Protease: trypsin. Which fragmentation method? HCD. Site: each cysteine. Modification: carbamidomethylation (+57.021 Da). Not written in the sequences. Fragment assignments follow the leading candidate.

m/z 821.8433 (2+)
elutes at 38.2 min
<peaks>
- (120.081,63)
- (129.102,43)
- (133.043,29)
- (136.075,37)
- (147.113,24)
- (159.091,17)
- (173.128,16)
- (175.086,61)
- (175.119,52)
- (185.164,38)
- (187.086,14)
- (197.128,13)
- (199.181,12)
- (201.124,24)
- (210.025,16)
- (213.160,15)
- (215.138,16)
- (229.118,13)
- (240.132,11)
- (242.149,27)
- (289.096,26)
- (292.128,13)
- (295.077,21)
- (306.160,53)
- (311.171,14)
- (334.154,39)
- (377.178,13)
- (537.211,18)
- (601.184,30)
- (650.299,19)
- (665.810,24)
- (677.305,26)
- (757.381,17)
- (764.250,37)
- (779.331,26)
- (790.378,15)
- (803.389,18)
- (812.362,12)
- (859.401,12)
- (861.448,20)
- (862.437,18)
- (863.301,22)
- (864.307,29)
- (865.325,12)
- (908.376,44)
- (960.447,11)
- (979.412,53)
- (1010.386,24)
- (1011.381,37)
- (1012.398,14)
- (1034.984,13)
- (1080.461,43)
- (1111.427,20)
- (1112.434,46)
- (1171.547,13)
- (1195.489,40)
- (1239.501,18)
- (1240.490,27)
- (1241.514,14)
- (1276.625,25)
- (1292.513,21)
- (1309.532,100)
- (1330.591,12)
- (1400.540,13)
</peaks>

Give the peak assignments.
175.12 = y1, 377.18 = y3, 537.21 = y4, 779.33 = y6, 908.38 = y7, 979.41 = y8, 1080.46 = y9, 1195.49 = y10, 1309.53 = y11, 334.15 = b2, 1292.51 = y11-NH3, 306.16 = a2, 120.08 = F immonium, 133.04 = C(cam) immonium, 159.09 = W immonium

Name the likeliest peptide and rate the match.
1. FWNDTAEELCSDR | high

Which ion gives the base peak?
m/z 1309.532 is identified as y11, representing the last 11 residues (NDTAEELCSDR), charge 1+.

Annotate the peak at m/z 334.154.
m/z 334.154 is assigned as b2, that is, the first 2 residues (FW), charge 1+.